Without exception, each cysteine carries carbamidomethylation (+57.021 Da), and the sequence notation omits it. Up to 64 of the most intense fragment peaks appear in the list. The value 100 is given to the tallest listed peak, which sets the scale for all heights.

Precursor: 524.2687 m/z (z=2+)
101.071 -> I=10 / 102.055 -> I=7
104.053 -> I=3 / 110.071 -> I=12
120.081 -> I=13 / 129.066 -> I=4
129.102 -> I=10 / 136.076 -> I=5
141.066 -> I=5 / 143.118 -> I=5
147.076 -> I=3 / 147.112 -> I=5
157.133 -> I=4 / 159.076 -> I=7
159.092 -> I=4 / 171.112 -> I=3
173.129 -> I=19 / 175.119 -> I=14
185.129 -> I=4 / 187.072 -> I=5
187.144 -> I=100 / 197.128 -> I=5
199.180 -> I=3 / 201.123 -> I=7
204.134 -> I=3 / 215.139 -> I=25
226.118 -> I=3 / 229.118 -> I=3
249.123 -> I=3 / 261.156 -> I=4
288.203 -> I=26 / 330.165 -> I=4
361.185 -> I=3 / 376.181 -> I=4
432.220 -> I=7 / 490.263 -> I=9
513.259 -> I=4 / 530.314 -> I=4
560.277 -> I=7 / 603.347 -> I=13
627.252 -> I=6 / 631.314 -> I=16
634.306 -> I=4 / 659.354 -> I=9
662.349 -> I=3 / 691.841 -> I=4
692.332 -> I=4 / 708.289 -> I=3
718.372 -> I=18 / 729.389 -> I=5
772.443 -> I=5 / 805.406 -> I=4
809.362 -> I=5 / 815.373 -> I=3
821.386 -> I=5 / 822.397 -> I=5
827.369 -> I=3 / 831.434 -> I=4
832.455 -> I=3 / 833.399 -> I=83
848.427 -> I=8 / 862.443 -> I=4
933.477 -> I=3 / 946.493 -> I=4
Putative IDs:
- TLDDLSDIR	tentative
- TLDDLSDLR	tentative
Measured neutral mass: 1046.523 Da
Annotated peaks (first sequence):
101.071 -> I=10 [none] / 102.055 -> I=7 [none]
104.053 -> I=3 [none] / 110.071 -> I=12 [none]
120.081 -> I=13 [none] / 129.066 -> I=4 [none]
129.102 -> I=10 [none] / 136.076 -> I=5 [none]
141.066 -> I=5 [none] / 143.118 -> I=5 [none]
147.076 -> I=3 [none] / 147.112 -> I=5 [none]
157.133 -> I=4 [none] / 159.076 -> I=7 [none]
159.092 -> I=4 [none] / 171.112 -> I=3 [none]
173.129 -> I=19 [int. LS-CO] / 175.119 -> I=14 [y_1]
185.129 -> I=4 [none] / 187.072 -> I=5 [none]
187.144 -> I=100 [a_2] / 197.128 -> I=5 [b_2-H2O]
199.180 -> I=3 [none] / 201.123 -> I=7 [int. LS]
204.134 -> I=3 [none] / 215.139 -> I=25 [b_2]
226.118 -> I=3 [none] / 229.118 -> I=3 [int. LD]
249.123 -> I=3 [none] / 261.156 -> I=4 [none]
288.203 -> I=26 [y_2] / 330.165 -> I=4 [b_3]
361.185 -> I=3 [none] / 376.181 -> I=4 [none]
432.220 -> I=7 [none] / 490.263 -> I=9 [y_4]
513.259 -> I=4 [none] / 530.314 -> I=4 [none]
560.277 -> I=7 [none] / 603.347 -> I=13 [y_5]
627.252 -> I=6 [none] / 631.314 -> I=16 [none]
634.306 -> I=4 [none] / 659.354 -> I=9 [none]
662.349 -> I=3 [none] / 691.841 -> I=4 [none]
692.332 -> I=4 [none] / 708.289 -> I=3 [none]
718.372 -> I=18 [y_6] / 729.389 -> I=5 [none]
772.443 -> I=5 [none] / 805.406 -> I=4 [none]
809.362 -> I=5 [none] / 815.373 -> I=3 [none]
821.386 -> I=5 [none] / 822.397 -> I=5 [none]
827.369 -> I=3 [none] / 831.434 -> I=4 [none]
832.455 -> I=3 [none] / 833.399 -> I=83 [y_7]
848.427 -> I=8 [none] / 862.443 -> I=4 [none]
933.477 -> I=3 [none] / 946.493 -> I=4 [y_8]

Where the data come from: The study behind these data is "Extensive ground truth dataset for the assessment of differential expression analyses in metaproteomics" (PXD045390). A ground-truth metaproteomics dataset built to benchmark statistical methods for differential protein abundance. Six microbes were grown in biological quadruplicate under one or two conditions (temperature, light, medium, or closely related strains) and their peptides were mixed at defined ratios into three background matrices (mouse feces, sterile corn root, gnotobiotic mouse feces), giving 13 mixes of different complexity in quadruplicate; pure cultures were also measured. Cleavage enzyme: trypsin. Instrument and fragmentation method: Orbitrap Exploris 480, HCD.